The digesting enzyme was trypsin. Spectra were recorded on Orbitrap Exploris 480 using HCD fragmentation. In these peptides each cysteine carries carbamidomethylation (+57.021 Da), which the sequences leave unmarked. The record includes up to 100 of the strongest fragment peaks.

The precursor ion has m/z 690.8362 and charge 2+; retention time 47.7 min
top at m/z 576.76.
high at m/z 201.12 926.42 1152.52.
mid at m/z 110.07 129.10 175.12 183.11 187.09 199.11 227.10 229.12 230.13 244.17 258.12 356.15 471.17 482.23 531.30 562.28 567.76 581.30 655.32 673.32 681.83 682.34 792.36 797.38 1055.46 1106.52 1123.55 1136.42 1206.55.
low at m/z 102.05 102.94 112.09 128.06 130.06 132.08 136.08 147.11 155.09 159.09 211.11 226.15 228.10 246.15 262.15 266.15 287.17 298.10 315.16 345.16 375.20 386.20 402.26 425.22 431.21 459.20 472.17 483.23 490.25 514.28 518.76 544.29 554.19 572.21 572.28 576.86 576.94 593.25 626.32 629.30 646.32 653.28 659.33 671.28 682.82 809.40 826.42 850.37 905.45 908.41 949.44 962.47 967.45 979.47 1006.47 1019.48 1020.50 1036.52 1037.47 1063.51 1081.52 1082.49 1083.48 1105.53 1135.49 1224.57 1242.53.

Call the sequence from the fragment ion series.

The precursor is at m/z 690.8362, its charge is 2+, and its neutral mass is 1379.658 Da.

y ions: C-terminus first, starting mass water plus a proton (19.018):
y1 175.12: +156.10 = R
y3 402.26: +227.14 = perhaps A + R, or L/I + N, or Q + V (order unknown)
y4 531.30: +129.04 = E
y5 646.32: +115.02 = D
y6 809.40: +163.08 = Y
y 1036.52: +227.12 = perhaps A + R, or L/I + N, or Q + V (order unknown)
y 1123.55: +87.03 = S
From the final y ion to the whole peptide (MH+): 257.12 = perhaps A + W, or E + Q (order unknown)

For the b series, read from the N-terminus and start from a proton (1.007):
b2 258.12: +257.11 = perhaps A + W, or E + Q (order unknown)
b3 345.16: +87.04 = S
b 459.20: +114.04 = possibly N, or G + G
b 572.28: +113.08 = L/I
b 850.37: +278.09 = perhaps D + Y, or F + M, or M + M(+15.99) (order unknown)
b 1206.55: +356.18 = a gap of unknown composition
Remainder from the last b ion to MH+ minus water: 156.10 = R

Partial sequence: [gap 257.11]S[gap 114.04]LYDE[gap 227.14]R. Each L may be isoleucine.

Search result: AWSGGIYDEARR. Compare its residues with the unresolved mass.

257.11: AW, 257.116 by calculation
114.04: GG, 114.043 by calculation
227.14: AR, 227.138 by calculation
Its calculated mass is 1379.658 Da, and the precursor gives 1379.658.

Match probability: 99%
Explained peaks: 102.05 is imm. E, 112.09 is imm. R-NH3, 136.08 is imm. Y, 159.09 is imm. W, 175.12 is y(1)+, 230.13 is a(2)+, 258.12 is b(2)+, 315.16 is internal SGGI, 345.16 is b(3)+, 402.26 is y(3)+, 459.20 is b(5)+, 490.25 is y(8)++, 518.76 is y(9)++, 531.30 is y(4)+, 562.28 is y(10)++, 572.28 is b(6)+, 629.30 is y(5)-NH3+, 646.32 is y(5)+, 655.32 is y(11)++, 681.83 is parent-H2O++, 792.36 is y(6)-NH3+, 809.40 is y(6)+, 850.37 is b(8)+, 905.45 is y(7)-NH3+, 962.47 is y(8)-NH3+, 1019.48 is y(9)-NH3+, 1036.52 is y(9)+, 1105.53 is y(10)-H2O+, 1106.52 is y(10)-NH3+, 1123.55 is y(10)+, 1206.55 is b(11)+
Probable co-eluting peptide: EVPEEDTVGYSR (2+), giving 229.12 is b(2)+, 262.15 is y(2)+, 425.22 is y(3)+, 482.23 is y(4)+, 581.30 is y(5)+, 797.38 is y(7)+, 926.42 is y(8)+, 1055.46 is y(9)+, 1152.52 is y(10)+